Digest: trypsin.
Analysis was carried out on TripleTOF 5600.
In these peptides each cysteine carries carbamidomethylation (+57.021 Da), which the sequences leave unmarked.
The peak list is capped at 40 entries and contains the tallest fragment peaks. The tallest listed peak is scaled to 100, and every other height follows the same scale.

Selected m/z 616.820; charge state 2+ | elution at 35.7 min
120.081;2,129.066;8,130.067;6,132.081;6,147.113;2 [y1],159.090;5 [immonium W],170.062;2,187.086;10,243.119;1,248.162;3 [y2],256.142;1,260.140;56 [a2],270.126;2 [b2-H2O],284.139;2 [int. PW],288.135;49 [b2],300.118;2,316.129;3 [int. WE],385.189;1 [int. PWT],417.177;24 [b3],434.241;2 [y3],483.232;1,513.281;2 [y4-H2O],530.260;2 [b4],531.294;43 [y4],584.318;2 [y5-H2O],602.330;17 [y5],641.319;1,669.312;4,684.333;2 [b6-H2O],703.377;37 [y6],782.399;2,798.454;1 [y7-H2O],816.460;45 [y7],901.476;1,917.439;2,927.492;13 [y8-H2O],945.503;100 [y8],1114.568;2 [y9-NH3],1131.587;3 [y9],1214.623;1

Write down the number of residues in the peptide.
10 residues in total.

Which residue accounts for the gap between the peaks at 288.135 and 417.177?
The interval measures 129.042 and matches glutamate (E), residue mass 129.043.

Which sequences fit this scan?
TWELTAPWTK [99%]